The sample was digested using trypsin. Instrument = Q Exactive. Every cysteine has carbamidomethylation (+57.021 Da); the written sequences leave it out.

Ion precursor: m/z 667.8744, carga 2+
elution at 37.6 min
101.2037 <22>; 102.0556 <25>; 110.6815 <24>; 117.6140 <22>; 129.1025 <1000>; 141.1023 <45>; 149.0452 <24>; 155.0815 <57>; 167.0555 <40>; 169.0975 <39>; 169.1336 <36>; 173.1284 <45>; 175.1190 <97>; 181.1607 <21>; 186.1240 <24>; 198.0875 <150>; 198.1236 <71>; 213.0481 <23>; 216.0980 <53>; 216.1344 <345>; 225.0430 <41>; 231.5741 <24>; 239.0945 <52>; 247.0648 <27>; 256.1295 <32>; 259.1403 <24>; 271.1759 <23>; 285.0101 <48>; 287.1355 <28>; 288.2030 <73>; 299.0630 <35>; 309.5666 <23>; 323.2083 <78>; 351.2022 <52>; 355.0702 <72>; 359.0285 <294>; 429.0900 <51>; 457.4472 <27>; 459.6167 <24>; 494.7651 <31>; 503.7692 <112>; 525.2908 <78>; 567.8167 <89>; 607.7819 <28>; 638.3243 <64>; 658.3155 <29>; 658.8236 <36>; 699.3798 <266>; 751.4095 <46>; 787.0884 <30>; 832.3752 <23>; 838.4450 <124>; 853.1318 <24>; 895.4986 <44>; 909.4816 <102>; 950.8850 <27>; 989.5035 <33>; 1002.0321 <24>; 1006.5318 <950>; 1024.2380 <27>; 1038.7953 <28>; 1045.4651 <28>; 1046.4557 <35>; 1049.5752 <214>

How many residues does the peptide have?
It has 12 residues.

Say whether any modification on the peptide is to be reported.
No, none to report.

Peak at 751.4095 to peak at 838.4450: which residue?
It works out to 87.0355, which fits serine (S) (residue mass 87.0320).

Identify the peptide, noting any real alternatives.
LSKPASLNSYVR [99%]

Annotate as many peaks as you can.
y1 = 175.1190, y5 = 638.3243, y6 = 751.4095, y7 = 838.4450, y8 = 909.4816, y9 = 1006.5318, y9^2 = 503.7692, y10^2 = 567.8167, y9-NH3 = 989.5035, y9-H2O^2 = 494.7651, a2 = 173.1284, internal-PAS = 256.1295

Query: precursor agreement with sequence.
With a calculated m/z of 667.8750, the error comes to -0.9 ppm.

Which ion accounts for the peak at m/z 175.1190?
The ion observed at m/z 175.1190 is y1. It represents the last residue (R), charge 1+.

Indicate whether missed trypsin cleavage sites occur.
No, none.